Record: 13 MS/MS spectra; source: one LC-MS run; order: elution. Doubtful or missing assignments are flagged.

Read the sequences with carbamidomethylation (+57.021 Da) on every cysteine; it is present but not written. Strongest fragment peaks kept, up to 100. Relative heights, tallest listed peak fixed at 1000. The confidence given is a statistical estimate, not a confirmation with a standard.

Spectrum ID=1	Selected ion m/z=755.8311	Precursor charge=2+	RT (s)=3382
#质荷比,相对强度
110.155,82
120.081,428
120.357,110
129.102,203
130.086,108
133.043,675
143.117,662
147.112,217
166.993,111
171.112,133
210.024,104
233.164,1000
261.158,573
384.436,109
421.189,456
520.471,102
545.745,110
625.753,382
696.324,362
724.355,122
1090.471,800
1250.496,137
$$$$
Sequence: FICPCHGSQYNK, 0.90
Chemical formula: C65H95N19O19S2
Share of listed intensity explained: 78%
Residues the ladder does not order: F1-I2, P4-H6, G7-Y10
Marked peaks: 233.16: a_2, 1090.47: y_9, 133.04: Imm-C(cam), 261.16: b_2, 421.19: b_3, 120.08: Imm-F, 625.75: b_10++, 696.32: y_6, 147.11: y_1, 129.10: y_1-H2O, 1250.50: b_10, 545.75: y_9++, 130.09: y_1-NH3

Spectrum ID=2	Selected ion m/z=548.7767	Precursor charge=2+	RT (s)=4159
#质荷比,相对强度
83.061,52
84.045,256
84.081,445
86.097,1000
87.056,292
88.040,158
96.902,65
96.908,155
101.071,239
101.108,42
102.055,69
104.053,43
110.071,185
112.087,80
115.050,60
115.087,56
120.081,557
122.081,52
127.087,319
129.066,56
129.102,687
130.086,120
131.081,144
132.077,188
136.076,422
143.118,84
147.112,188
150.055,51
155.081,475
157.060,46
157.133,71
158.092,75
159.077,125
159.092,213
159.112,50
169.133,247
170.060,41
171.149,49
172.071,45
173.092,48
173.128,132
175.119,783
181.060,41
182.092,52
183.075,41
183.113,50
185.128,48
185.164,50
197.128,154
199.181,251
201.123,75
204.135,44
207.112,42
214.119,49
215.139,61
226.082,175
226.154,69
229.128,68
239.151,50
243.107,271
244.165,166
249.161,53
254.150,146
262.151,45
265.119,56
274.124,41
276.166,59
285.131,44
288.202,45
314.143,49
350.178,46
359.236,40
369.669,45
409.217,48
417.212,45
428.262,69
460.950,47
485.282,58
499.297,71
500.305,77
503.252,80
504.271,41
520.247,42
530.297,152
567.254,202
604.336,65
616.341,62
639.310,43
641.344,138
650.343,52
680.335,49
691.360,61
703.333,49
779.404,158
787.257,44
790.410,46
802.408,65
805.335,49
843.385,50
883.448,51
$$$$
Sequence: GPVYIGSM(ox)TR, 0.65
Marked peaks: 86.10: Imm-L/I, 175.12: y_1, 155.08: b_2, 136.08: Imm-Y, 127.09: a_2, 567.25: y_5, 779.40: y_7-CH4SO, 530.30: b_5, 254.15: b_3, 112.09: Imm-R-NH3, 158.09: y_1-NH3, 226.15: a_3, 616.34: y_6-CH4SO, 276.17: y_2, 680.34: y_6, 417.21: b_4, 104.05: Imm-M

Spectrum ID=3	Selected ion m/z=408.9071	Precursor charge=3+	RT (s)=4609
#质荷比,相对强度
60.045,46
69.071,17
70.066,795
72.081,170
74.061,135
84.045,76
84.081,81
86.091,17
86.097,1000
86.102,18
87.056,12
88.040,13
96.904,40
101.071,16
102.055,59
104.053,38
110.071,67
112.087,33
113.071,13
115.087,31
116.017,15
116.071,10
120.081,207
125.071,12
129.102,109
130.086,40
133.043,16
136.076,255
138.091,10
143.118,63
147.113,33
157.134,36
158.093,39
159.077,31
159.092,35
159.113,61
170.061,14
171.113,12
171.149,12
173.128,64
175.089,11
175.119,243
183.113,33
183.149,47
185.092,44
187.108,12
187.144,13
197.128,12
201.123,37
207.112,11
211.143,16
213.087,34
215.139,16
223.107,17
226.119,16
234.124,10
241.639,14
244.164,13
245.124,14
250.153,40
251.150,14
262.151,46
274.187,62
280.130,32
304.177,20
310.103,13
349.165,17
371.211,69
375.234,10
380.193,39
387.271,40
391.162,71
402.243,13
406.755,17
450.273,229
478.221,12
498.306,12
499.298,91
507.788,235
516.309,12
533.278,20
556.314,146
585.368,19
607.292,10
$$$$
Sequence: LPDSARPIISR, 0.95
Chemical formula: C53H93N17O16
Share of listed intensity explained: 58%
Residues the ladder does not order: A5-R6, P7-I8
Marked peaks: 86.10: Imm-L/I, 70.07: Imm-P, 175.12: y_1, 507.79: y_9++, 450.27: y_8++, 556.31: y_10++, 371.21: y_10+++, 173.13: internal-IS-CO, 183.15: a_2, 60.05: Imm-S, 262.15: y_2, 185.09: internal-PD-CO, 158.09: y_1-NH3, 201.12: internal-IS, 213.09: internal-PD, 183.11: internal-IS-H2O, 112.09: Imm-R-NH3, 159.08: internal-SA, 585.37: y_5, 406.76: y_7++, 211.14: b_2, 245.12: y_2-NH3, 88.04: Imm-D, 375.23: y_3

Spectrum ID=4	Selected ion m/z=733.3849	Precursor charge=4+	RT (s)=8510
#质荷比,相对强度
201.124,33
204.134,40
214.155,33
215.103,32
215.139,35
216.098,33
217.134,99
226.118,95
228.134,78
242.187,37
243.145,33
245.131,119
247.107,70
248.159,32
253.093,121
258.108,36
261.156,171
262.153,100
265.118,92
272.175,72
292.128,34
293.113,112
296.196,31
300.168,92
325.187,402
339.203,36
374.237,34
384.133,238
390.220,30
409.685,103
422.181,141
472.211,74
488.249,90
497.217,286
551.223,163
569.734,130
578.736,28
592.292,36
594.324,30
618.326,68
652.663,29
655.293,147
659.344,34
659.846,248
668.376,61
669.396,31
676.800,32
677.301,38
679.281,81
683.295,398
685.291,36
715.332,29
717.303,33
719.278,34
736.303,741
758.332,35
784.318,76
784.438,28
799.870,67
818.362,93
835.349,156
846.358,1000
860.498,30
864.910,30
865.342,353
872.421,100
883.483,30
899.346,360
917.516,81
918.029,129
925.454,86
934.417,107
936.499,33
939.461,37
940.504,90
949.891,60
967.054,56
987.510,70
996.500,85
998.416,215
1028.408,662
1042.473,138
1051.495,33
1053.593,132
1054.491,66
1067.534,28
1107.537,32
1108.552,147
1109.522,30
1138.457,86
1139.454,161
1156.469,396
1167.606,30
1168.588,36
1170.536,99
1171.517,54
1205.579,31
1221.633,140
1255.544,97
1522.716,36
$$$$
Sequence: LKQEGIDVGLINKPTLNVVDEEM(ox)MTK, 0.50 / LKQEGIDVGLINKPTLNVVDEEMM(ox)TK, 0.35
Marked peaks, assuming the first: 899.35: y_7, 998.42: y_8, 835.35: y_7-CH4SO, 1053.59: b_10, 934.42: y_8-CH4SO, 940.50: b_9, 917.52: b_17++, 784.32: y_6, 987.51: y_17-NH3++, 967.05: b_18++, 242.19: b_2, 939.46: y_16++, 1522.72: y_13, 248.16: y_2, 669.40: b_6, 860.50: b_16++, 883.48: b_8

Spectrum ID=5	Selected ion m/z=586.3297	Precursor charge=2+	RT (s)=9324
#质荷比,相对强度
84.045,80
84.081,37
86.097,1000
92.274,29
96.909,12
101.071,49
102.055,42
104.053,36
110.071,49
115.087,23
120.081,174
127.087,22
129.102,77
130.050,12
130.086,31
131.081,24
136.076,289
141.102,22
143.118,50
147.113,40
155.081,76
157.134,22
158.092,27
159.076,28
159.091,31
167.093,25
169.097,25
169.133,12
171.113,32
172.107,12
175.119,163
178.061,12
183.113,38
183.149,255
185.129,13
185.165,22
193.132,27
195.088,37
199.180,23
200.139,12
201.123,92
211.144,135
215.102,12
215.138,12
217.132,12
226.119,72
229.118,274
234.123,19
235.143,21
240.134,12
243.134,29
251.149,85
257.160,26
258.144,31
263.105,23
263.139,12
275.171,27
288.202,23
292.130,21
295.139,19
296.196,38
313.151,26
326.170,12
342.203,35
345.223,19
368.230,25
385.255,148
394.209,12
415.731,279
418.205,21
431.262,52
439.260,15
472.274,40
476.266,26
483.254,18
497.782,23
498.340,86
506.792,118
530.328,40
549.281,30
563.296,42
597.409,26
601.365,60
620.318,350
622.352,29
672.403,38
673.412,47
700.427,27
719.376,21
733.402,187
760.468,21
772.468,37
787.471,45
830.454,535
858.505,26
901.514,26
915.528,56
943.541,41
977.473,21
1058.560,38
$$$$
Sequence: no reliable match

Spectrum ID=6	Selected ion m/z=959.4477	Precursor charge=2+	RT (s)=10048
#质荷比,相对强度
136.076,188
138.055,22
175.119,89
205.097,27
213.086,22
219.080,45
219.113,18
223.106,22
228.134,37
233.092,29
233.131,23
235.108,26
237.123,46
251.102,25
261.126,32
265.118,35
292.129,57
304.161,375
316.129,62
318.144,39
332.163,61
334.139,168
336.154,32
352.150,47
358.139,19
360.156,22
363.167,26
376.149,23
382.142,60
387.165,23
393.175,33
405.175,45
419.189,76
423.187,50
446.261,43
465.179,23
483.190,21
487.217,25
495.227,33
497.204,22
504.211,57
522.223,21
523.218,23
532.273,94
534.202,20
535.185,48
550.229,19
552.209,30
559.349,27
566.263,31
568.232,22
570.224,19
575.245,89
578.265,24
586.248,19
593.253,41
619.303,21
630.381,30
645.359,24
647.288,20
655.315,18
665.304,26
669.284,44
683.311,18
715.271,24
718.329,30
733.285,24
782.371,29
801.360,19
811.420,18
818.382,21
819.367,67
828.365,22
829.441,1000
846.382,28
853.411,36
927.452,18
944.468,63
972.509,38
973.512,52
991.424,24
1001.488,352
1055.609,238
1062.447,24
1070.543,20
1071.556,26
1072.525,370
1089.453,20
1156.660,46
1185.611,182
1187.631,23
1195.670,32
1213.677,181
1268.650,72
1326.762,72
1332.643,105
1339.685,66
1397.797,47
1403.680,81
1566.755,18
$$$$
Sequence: YSTYAM(ox)LAGDPSILDER, 0.99
Chemical formula: C83H128N20O30S
Share of listed intensity explained: 67%
Residues the ladder does not order: Y1-S2, P11-S12
Marked peaks: 829.44: y_7, 304.16: y_2, 1072.53: y_10, 1001.49: y_9, 136.08: Imm-Y, 1185.61: y_11, 334.14: b_3-H2O, 1332.64: y_12, 532.27: y_4, 175.12: y_1, 1403.68: y_13, 419.19: y_3, 1268.65: y_12-CH4SO, 1339.69: y_13-CH4SO, 944.47: y_8, 332.16: internal-AM(ox)L, 382.14: internal-YAM(ox), 423.19: internal-STYA, 352.15: b_3, 237.12: internal-TY-CO, 219.08: internal-AM(ox), 669.28: b_6-CH4SO, 318.14: internal-TYA-H2O, 853.41: b_8-CH4SO, 265.12: internal-TY, 495.23: internal-YAM(ox)L, 336.15: internal-TYA, 261.13: internal-M(ox)L, 782.37: b_7-CH4SO, 233.09: b_2-H2O, 235.11: internal-YA, 251.10: b_2, 715.27: b_6-H2O, 733.29: b_6, 645.36: y_5, 233.13: internal-M(ox)L-CO, 497.20: b_4-H2O, 223.11: a_2, 213.09: internal-DP, 828.37: b_7-H2O, 483.19: internal-TYAM(ox), 1089.45: b_10, 586.25: b_5, 1566.76: y_14, 927.45: precursor-CH4SO++

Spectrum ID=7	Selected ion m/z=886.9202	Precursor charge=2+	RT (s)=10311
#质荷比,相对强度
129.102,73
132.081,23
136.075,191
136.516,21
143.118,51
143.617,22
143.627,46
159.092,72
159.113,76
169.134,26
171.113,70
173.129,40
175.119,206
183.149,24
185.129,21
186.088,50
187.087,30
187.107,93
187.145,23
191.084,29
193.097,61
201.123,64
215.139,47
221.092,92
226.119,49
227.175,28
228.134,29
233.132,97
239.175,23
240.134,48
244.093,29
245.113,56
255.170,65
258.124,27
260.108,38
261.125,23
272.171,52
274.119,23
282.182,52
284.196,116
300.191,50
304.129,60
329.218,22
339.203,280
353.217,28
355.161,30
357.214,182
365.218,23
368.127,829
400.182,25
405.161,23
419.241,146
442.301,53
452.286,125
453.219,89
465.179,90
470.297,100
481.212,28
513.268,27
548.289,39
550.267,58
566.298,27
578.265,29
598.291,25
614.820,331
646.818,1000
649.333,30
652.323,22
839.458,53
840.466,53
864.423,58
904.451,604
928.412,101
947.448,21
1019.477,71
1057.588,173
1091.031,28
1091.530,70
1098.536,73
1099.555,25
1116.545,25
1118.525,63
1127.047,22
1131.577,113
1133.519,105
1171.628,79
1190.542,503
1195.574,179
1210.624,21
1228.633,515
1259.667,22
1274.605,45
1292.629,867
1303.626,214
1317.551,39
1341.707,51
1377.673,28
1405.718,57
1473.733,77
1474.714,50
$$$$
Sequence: GYM(ox)IPPGLGFISM(ox)SDR, 0.90
Chemical formula: C78H121N19O24S2
Share of listed intensity explained: 49%
Residues the ladder does not order: G1-Y2, G7-L8, G9-D15
Marked peaks: 646.82: y_12++, 1292.63: y_12, 368.13: b_3, 1228.63: y_12-CH4SO, 614.82: y_12-CH4SO++, 175.12: y_1, 136.08: Imm-Y, 1195.57: y_11, 1131.58: y_11-CH4SO, 928.41: y_8, 221.09: b_2, 453.22: a_4, 1098.54: y_10, 193.10: a_2, 304.13: b_3-CH4SO, 864.42: y_8-CH4SO, 550.27: a_5, 1405.72: y_13, 1341.71: y_13-CH4SO, 1274.61: y_12-H2O, 228.13: internal-GLG, 578.27: b_5, 481.21: b_4, 598.29: y_11++, 365.22: internal-IPPG

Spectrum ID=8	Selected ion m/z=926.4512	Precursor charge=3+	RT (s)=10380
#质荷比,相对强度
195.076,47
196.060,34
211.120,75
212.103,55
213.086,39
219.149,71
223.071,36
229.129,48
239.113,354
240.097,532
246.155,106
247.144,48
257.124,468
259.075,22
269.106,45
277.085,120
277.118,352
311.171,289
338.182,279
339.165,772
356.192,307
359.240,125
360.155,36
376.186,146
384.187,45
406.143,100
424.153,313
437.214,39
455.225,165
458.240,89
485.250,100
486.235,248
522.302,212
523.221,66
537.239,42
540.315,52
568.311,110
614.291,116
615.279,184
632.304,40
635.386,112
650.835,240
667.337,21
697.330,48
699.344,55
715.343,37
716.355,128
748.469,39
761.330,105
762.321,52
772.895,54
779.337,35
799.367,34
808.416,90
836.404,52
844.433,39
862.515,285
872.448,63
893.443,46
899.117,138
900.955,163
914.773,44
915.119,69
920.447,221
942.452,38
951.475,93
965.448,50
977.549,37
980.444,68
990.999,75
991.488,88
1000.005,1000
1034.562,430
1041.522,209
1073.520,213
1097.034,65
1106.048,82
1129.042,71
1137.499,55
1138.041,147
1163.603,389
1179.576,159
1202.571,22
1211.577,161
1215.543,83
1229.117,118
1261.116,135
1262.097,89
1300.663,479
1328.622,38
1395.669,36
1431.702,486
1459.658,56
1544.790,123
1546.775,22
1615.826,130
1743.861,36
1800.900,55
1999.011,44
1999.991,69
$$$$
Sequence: QQVFEM(ox)PTGGAAIMHEGDNLLYLAR, 0.99
Chemical formula: C121H189N33O38S2
Share of listed intensity explained: 85%
Residues the ladder does not order: G10-A11, G17-D18, A24-R25
Marked peaks: 1000.01: y_19++, 339.17: b_3-NH3, 240.10: b_2-NH3, 1431.70: y_12, 1300.66: y_11, 257.12: b_2, 1034.56: y_9, 1163.60: y_10, 239.11: b_2-H2O, 277.12: internal-FE, 424.15: internal-FEM(ox), 356.19: b_3, 862.52: y_7, 338.18: b_3-H2O, 486.24: b_4-NH3, 650.84: y_11++, 920.45: precursor-H2O+++, 1073.52: y_20++, 522.30: y_4, 1041.52: y_20-CH4SO++, 615.28: b_5-NH3, 455.23: internal-PTGGAA, 900.96: y_17++, 1211.58: y_22++, 1179.58: y_22-CH4SO++, 1138.04: y_21++, 376.19: internal-VFE, 1261.12: y_23++, 1615.83: y_14, 716.36: y_12++, 359.24: y_3, 1544.79: y_13, 277.09: internal-EM(ox), 1229.12: y_23-CH4SO++, 614.29: b_5-H2O, 635.39: y_5, 246.16: y_2, 761.33: b_6-H2O, 485.25: b_4-H2O, 406.14: internal-FEM(ox)-H2O, 951.48: y_18++, 808.42: y_14++, 991.49: y_19-NH3++, 1215.54: b_12-H2O, 1106.05: y_21-CH4SO++, 991.00: y_19-H2O++, 1129.04: y_21-H2O++, 219.15: internal-VF-CO, 523.22: internal-VFEM(ox), 872.45: y_16++, 1459.66: b_14-H2O, 1800.90: y_17, 772.90: y_13++, 229.13: a_2, 247.14: internal-VF, 384.19: internal-PTGGA, 269.11: internal-MH, 1999.01: y_19, 632.30: b_5, 748.47: y_6, 1328.62: b_13-H2O, 715.34: b_6-CH4SO, 779.34: b_6, 259.08: internal-EM(ox)-H2O, 1202.57: y_22-H2O++

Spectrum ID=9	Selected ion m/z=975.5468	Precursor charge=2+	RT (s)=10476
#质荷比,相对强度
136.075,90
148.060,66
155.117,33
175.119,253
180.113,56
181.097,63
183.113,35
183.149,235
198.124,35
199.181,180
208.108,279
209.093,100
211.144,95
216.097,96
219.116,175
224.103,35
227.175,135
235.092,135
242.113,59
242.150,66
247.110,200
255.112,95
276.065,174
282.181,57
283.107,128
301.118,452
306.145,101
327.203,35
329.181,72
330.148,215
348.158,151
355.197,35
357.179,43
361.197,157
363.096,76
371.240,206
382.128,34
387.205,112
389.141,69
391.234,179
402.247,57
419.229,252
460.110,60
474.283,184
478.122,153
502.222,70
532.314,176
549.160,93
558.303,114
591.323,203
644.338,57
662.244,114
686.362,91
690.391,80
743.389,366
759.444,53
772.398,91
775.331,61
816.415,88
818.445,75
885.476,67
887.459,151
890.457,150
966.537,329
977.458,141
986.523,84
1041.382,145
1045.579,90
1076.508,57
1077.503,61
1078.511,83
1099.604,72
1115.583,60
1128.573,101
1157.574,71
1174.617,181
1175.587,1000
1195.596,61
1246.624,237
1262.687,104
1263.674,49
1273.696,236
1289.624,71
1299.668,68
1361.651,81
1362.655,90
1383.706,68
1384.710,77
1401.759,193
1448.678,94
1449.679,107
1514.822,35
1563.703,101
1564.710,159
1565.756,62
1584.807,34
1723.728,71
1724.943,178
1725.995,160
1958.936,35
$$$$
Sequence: QPPLLQVENLQVGYPVR, 0.99
Chemical formula: C89H144N24O25
Share of listed intensity explained: 27%
Residues the ladder does not order: Q1-P2, P3-L4, N9-L10, G13-Y14, P15-V16
Marked peaks: 966.54: precursor-H2O++, 208.11: b_2-H2O, 175.12: y_1, 419.23: b_4-NH3, 1273.70: y_11, 371.24: y_3, 591.32: y_5, 1401.76: y_12, 1174.62: y_10, 1724.94: y_15, 532.31: b_5-NH3, 306.15: b_3-NH3, 209.09: b_2-NH3, 1045.58: y_9, 136.08: Imm-Y, 690.39: y_6, 1384.71: y_12-NH3, 818.45: y_7, 1157.57: y_10-NH3, 759.44: b_7-NH3, 357.18: internal-QVE, 198.12: a_2, 1514.82: y_13

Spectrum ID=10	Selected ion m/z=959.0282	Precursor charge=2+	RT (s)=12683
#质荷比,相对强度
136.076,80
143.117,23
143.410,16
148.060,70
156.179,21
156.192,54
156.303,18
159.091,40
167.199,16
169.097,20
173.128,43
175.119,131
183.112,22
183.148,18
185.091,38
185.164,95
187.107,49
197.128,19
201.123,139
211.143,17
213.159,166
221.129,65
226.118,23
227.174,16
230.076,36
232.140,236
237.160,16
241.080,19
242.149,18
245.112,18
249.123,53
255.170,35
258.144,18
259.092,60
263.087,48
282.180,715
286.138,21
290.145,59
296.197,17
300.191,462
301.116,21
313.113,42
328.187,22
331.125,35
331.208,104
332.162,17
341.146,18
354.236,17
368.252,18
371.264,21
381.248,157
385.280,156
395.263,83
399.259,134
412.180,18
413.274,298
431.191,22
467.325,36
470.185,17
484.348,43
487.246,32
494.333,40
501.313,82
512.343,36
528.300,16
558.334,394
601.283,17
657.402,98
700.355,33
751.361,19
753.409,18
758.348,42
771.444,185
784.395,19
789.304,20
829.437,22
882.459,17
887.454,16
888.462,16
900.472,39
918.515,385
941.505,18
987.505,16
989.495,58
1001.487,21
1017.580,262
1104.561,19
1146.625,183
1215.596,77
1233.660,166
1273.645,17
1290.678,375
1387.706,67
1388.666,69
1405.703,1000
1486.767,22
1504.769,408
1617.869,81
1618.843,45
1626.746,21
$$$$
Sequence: no reliable match

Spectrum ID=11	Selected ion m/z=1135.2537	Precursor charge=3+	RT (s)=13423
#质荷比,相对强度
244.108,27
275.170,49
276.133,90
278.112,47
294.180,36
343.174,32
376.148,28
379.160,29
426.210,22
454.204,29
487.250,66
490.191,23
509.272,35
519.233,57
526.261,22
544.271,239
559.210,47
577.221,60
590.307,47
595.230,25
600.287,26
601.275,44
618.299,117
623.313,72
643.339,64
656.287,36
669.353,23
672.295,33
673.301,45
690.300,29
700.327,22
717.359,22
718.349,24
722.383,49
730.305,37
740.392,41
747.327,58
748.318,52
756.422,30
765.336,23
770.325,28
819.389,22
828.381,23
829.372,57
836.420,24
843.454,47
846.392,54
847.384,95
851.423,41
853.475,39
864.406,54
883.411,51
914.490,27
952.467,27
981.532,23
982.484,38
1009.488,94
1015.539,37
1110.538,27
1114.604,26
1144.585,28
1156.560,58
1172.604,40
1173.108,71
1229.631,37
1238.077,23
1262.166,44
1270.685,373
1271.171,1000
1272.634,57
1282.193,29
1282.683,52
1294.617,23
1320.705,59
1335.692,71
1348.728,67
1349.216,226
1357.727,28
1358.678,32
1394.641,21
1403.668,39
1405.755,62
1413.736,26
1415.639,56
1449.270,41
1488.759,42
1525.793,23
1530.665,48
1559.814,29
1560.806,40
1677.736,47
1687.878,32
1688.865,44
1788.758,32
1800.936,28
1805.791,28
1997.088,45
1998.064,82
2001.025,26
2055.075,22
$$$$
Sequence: ETYNSLGVPVGSTVQAIQAMKDVTASLVGPDAGK, 0.99
Chemical formula: C147H243N39O51S
Share of listed intensity explained: 27%
Residues the ladder does not order: E1-S5, L6-G7, P9-V10, G11-A16, I17-Q18, P30-D31, A32-K34
Marked peaks: 544.27: y_6, 847.38: b_8-NH3, 1173.11: y_24++ M+1, 487.25: y_5, 643.34: y_7, 577.22: b_5-H2O, 747.33: b_7-H2O, 1272.63: b_25-NH3++, 846.39: b_8-H2O, 864.41: b_8, 748.32: b_7-NH3, 275.17: y_3, 843.45: y_9, 1262.17: y_26-NH3++, 1488.76: y_15, 1560.81: y_16 M+1, 1172.60: y_24++, 1229.63: y_13, 1015.54: y_11, 756.42: y_8, 379.16: internal-TYN, 1559.81: y_16, 690.30: b_6-H2O, 376.15: b_3-H2O, 1800.94: y_18, 1357.73: y_14, 914.49: y_10, 1114.60: y_12, 595.23: b_5, 490.19: b_4-H2O, 765.34: b_7, 526.26: y_6-H2O

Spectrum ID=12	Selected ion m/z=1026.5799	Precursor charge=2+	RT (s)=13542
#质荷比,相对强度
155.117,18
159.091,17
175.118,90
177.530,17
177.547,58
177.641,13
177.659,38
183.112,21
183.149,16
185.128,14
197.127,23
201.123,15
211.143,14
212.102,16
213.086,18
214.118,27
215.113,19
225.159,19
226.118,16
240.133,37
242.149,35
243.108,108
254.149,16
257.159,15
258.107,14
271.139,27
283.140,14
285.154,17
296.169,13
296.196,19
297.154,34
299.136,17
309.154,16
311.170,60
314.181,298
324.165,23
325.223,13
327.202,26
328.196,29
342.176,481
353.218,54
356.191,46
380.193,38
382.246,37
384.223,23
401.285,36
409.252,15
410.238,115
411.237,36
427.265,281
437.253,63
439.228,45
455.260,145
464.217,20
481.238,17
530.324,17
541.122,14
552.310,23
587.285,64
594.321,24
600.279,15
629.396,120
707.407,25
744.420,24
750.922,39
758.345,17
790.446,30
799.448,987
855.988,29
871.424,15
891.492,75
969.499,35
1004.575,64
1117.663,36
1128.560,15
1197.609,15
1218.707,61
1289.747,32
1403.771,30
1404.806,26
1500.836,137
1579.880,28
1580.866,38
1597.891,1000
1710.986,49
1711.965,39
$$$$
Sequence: GAGGVIPPNATLIFDVELLR, 0.95 / GAGGVIPPNATLLFDVELLR, 0.05
Chemical formula: C94H154N24O27
Share of listed intensity explained: 78%
Residues the ladder does not order: G1-G4
Marked peaks, assuming the first: 1597.89: y_14, 799.45: y_14++, 342.18: b_5, 314.18: a_5, 427.27: a_6, 455.26: b_6, 1500.84: y_13, 629.40: y_5, 243.11: b_4, 175.12: y_1, 891.49: y_7, 1004.58: y_8, 437.25: b_6-H2O, 1218.71: y_10, 1710.99: y_15, 750.92: y_13++, 380.19: internal-PPNA, 1580.87: y_14-NH3, 401.29: y_3, 1117.66: y_9, 1289.75: y_11, 1403.77: y_12, 790.45: y_14-H2O++, 855.99: y_15++, 1579.88: y_14-H2O, 214.12: internal-GGV, 327.20: internal-GGVI, 594.32: internal-PPNATL, 744.42: y_6, 324.17: b_5-H2O, 552.31: b_7, 215.11: a_4, 530.32: y_4, 285.15: internal-AGGV, 481.24: internal-PPNAT, 309.15: internal-PPN, 183.15: internal-IP-CO, 212.10: internal-PN, 283.14: internal-PNA, 211.14: internal-IP

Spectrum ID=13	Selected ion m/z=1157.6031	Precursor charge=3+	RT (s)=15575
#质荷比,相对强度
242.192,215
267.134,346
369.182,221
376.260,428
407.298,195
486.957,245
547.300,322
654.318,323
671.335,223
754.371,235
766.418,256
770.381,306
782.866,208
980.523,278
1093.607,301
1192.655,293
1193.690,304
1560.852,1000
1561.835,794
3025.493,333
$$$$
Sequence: not identified

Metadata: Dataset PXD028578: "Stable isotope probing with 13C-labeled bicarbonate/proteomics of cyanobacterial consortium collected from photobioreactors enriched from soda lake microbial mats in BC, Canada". The sample comes from Phormidium sp. OSCR. Conditions of this sample: material: cell pellet; treatment: 13C-bicarbonate (2% 13C); setting: stirred photobioreactor, 16:8 h light:dark. Proteolysis was carried out with trypsin. Data were collected with HCD fragmentation on Q Exactive.